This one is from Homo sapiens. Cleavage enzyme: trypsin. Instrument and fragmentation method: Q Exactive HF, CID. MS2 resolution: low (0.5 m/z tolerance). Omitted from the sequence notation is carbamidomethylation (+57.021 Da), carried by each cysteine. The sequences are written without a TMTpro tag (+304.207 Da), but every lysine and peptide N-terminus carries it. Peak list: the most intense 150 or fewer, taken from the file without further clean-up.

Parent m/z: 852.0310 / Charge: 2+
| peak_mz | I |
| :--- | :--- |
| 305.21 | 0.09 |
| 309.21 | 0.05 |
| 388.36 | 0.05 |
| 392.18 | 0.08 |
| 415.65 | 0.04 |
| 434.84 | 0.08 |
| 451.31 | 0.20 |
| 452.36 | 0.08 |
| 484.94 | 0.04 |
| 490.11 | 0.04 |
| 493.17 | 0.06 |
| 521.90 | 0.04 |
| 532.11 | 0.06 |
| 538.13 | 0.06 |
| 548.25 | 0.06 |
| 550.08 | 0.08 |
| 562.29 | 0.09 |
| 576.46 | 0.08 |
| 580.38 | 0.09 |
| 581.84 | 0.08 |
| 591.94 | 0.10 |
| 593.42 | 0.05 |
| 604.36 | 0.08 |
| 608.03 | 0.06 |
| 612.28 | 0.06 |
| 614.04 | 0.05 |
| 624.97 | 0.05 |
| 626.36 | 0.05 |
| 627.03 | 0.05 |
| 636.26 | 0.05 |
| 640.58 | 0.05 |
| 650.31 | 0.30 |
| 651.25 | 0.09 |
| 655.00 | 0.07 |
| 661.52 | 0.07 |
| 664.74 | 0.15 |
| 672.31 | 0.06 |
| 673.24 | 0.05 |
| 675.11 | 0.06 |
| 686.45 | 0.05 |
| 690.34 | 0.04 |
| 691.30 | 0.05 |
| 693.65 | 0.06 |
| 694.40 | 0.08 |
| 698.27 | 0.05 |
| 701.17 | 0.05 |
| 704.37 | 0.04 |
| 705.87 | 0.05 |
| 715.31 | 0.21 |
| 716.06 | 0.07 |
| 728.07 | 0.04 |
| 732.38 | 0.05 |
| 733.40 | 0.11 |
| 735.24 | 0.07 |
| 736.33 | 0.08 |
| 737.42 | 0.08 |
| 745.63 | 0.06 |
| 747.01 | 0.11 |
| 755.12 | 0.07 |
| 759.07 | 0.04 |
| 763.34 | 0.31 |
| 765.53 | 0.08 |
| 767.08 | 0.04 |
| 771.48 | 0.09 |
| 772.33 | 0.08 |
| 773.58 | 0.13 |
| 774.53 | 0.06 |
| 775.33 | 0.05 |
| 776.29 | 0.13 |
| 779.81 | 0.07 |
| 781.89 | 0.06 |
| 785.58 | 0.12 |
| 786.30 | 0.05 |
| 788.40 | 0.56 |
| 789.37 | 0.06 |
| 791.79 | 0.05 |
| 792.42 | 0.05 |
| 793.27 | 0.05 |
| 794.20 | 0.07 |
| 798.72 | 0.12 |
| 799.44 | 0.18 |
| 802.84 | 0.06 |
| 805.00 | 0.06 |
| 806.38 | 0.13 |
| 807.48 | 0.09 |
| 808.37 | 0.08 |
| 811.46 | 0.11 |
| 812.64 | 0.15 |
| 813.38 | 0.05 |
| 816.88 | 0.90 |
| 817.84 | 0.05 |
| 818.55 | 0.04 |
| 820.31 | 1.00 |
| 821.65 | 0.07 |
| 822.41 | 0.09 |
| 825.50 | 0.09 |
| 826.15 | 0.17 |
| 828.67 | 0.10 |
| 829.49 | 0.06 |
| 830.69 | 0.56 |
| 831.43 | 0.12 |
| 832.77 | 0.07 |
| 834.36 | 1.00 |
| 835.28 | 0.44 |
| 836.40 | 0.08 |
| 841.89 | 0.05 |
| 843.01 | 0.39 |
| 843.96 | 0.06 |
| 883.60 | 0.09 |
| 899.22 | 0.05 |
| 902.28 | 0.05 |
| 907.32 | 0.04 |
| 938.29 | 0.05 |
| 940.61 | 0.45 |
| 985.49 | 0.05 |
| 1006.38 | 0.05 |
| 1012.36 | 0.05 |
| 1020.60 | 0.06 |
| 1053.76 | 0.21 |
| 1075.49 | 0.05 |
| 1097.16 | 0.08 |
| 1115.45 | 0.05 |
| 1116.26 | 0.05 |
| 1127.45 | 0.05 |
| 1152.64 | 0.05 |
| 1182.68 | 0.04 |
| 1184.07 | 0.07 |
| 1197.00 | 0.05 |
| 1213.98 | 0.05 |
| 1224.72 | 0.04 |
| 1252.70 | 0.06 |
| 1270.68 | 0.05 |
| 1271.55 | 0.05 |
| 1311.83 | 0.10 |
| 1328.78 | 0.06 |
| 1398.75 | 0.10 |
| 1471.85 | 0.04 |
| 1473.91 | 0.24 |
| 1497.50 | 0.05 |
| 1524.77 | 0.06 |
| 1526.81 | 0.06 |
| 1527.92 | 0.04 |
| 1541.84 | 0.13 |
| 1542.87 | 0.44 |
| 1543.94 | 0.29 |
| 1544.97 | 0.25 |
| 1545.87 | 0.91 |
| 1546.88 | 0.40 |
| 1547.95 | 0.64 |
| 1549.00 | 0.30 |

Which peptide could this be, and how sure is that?
SEEIGKK
Match probability: 0.98

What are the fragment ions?
b1	392.18
y1	451.31
y1 isotope	452.36
a2	493.17
y5^2+	591.94
b3	650.31
b3 isotope	651.25
b4	763.34
b5	820.31
precursor-H2O^2+	843.01
y2	883.60
y3	940.61
y4	1053.76
y5	1182.68
a6	1224.72
b6	1252.70
y6	1311.83

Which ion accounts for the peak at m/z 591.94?
That's y5^2+ at m/z 591.94, in other words the last 5 residues (EIGKK), charge 2+.

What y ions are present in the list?
y1, y2, y3, y4, y5 and y6.

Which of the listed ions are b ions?
b1, b3, b4, b5 and b6.